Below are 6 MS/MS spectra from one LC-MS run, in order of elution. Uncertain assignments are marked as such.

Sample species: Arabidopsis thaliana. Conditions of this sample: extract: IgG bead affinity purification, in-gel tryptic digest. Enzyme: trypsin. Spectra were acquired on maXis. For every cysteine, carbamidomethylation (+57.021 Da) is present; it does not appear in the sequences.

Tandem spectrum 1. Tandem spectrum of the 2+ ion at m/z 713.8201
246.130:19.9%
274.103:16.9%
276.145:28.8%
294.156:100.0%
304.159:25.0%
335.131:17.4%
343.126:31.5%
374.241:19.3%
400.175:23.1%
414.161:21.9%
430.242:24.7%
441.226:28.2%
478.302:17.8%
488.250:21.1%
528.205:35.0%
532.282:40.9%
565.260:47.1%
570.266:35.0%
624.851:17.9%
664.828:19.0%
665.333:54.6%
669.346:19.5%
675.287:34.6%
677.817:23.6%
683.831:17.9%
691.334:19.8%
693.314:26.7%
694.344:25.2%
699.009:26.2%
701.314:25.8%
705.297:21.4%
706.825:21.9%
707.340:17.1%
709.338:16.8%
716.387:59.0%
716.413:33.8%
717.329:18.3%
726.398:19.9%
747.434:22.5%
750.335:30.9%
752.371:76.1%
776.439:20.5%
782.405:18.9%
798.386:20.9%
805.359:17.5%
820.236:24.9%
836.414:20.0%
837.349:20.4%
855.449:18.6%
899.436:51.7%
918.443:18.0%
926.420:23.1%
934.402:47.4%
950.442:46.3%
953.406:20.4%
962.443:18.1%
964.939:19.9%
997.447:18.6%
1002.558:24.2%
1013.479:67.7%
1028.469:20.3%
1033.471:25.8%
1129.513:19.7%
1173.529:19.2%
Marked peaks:
| m/z | ion |
|---|---|
| 343.13 | b3 |
| 414.16 | b4 |
| 528.21 | b5 |
| 532.28 | y5 |
| 752.37 | y7 |
| 899.44 | y8 |
| 1013.48 | y9 |
Peptide call: (+26)-DNSANFGYSGVNR
Confidence: 35%
Other candidates: none in contention

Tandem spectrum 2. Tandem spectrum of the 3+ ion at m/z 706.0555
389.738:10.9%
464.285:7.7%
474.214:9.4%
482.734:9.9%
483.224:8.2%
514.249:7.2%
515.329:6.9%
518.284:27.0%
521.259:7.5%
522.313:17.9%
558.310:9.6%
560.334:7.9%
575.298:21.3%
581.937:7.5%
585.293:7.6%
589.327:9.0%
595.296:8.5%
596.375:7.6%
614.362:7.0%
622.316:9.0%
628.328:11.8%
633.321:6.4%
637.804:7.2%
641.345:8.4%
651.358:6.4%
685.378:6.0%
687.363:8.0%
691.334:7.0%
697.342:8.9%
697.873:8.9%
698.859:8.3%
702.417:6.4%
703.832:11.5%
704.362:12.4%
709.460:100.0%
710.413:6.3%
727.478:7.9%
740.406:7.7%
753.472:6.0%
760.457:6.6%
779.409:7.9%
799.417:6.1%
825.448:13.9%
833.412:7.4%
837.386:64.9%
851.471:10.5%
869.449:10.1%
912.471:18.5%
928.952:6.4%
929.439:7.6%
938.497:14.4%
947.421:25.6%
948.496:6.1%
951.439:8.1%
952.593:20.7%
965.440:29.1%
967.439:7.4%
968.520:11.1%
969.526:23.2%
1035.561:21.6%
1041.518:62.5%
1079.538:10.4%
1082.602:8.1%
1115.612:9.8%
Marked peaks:
| m/z | ion |
|---|---|
| 518.28 | y9++ |
| 522.31 | y4 |
| 651.36 | y5 |
| 740.41 | b7 |
| 851.47 | y7 |
| 869.45 | b8 |
| 938.50 | y8 |
| 968.52 | b9 |
| 1035.56 | y9 |
Peptide call: AAFVHLTEVLPSSIEPHLR
Confidence: 90%
Other candidates: none in contention

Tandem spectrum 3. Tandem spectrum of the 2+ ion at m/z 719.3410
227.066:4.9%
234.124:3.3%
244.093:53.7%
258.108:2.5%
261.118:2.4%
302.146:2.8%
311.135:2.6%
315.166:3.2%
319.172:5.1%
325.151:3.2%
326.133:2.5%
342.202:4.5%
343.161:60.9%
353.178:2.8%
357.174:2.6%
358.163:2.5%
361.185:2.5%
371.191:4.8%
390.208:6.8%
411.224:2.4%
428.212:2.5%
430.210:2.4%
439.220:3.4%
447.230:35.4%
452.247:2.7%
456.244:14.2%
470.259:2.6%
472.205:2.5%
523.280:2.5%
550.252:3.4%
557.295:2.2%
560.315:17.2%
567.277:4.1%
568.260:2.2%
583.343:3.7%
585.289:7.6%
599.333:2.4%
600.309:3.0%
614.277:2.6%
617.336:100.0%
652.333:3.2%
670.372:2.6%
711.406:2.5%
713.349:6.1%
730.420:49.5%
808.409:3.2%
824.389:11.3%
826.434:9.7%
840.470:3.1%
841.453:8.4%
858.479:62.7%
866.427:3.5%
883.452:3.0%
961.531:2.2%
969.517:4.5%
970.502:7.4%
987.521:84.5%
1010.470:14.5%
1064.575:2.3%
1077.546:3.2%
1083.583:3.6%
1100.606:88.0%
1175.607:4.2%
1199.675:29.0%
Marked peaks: -
Peptide call: unidentified

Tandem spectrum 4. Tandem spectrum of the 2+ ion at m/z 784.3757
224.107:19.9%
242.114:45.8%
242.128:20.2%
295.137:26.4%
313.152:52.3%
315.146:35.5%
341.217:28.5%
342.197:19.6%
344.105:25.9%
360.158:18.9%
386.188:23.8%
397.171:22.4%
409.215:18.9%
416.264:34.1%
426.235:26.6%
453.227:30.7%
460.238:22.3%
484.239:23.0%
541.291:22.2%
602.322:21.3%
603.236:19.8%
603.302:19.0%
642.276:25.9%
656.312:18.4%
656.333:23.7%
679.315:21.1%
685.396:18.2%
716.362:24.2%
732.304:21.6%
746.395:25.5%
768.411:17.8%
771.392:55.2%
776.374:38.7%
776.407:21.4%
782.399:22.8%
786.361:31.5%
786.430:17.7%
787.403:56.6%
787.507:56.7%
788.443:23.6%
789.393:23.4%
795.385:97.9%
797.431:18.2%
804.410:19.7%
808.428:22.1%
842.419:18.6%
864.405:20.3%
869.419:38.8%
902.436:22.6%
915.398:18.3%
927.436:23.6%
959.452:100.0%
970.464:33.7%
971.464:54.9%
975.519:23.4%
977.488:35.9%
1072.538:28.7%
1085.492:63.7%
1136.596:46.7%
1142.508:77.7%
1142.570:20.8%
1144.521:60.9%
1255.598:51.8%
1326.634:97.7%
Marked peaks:
| m/z | ion |
|---|---|
| 242.11 | b2 |
| 295.14 | b3-H2O |
| 313.15 | b3 |
| 426.24 | b4 |
| 453.23 | y3 |
| 786.36 | b8 |
| 869.42 | y7 |
| 970.46 | y8 |
| 1085.49 | y9 |
| 1142.51 | y10 |
| 1255.60 | y11 |
| 1326.63 | y12 |
Peptide call: (ac)-AQALGDTSSLEFMR
Confidence: 85%
Other candidates: none in contention

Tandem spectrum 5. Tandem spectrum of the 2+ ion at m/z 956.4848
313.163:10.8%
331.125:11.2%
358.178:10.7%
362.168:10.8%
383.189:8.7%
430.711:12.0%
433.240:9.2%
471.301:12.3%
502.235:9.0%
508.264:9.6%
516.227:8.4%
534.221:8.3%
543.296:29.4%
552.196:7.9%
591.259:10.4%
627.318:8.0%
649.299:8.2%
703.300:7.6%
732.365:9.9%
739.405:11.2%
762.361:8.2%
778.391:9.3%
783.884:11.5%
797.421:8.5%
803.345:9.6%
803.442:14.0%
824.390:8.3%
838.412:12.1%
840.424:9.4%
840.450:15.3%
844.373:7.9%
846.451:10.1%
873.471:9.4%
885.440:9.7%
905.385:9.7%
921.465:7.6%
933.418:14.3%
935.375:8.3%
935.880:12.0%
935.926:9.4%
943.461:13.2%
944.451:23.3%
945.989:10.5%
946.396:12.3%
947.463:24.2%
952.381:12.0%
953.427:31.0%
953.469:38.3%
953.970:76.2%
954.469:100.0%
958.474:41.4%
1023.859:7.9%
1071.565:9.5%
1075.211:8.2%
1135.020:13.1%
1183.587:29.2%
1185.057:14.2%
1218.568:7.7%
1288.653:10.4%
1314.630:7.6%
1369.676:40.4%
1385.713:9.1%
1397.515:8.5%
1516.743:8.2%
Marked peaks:
| m/z | ion |
|---|---|
| 543.30 | b5 |
| 739.41 | y7 |
| 840.45 | y8 |
| 943.46 | b8 |
| 947.46 | precursor-H2O++ |
| 1183.59 | y11 |
| 1369.68 | y12 |
Peptide call: GMIQLWDVETGLGHLDK
Confidence: 70%
Other candidates: none in contention

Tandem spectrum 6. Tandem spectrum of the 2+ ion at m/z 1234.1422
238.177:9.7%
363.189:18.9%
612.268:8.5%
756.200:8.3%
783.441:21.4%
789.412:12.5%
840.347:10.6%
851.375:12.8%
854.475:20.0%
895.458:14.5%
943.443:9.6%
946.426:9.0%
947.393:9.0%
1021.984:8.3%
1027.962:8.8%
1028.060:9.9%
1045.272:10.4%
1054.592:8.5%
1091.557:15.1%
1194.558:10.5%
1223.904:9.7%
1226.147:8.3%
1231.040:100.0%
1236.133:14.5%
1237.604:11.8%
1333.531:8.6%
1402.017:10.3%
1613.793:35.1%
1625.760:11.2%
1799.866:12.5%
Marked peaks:
| m/z | ion |
|---|---|
| 363.19 | y3 |
| 783.44 | b7 |
| 851.38 | y7 |
| 854.48 | b8 |
| 1613.79 | y14 |
| 1799.87 | y16 |
Peptide call: IAIWLADAPQPVLEVMEEVSEK
Confidence: 60%
Other candidates: none in contention